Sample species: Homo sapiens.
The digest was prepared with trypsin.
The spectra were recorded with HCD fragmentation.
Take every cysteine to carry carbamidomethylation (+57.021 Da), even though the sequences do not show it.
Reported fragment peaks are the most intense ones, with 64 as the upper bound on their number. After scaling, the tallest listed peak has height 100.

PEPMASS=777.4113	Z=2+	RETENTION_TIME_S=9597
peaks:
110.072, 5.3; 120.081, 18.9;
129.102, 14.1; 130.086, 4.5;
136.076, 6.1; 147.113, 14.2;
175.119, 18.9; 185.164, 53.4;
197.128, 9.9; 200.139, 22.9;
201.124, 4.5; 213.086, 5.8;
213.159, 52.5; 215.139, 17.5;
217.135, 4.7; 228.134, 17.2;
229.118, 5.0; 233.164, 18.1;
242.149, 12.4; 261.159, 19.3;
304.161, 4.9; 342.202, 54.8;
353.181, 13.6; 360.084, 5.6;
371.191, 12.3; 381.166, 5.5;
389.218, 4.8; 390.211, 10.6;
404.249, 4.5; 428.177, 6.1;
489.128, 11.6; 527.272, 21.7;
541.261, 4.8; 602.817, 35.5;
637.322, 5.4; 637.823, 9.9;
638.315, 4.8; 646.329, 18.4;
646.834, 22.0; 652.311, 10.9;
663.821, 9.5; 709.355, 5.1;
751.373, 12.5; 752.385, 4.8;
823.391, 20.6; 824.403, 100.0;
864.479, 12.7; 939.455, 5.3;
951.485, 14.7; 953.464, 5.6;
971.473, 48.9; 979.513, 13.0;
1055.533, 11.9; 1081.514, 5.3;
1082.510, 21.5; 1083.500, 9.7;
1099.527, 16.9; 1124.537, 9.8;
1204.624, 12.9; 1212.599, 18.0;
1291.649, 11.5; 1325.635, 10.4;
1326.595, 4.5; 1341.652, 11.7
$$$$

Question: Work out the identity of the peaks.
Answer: [(147.113, "y1"), (390.211, "y3"), (527.272, "y4"), (824.403, "y7"), (971.473, "y8"), (1099.527, "y9"), (1212.599, "y10"), (1341.652, "y11"), (213.159, "b2"), (342.202, "b3"), (129.102, "y1-H2O"), (130.086, "y1-NH3"), (953.464, "y8-H2O"), (1081.514, "y9-H2O"), (1082.510, "y9-NH3"), (541.261, "y9-H2O++"), (185.164, "a2"), (201.124, "VE-CO internal"), (229.118, "VE internal"), (242.149, "IQ internal"), (353.181, "EIQ-H2O internal"), (371.191, "EIQ internal"), (381.166, "HGW internal"), (389.218, "IQF internal"), (110.072, "Imm-H"), (120.081, "Imm-F")]

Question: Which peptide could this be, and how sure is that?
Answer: LVEIQFPAEHGWK
Est. probability: 99%

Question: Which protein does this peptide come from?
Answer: E3 ubiquitin-protein ligase RNF213 (RNF213, Q63HN8), residues 942 to 954.

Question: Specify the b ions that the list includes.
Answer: b2 and b3.

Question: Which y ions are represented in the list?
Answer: y1, y3, y4, y7, y8, y9, y10 and y11.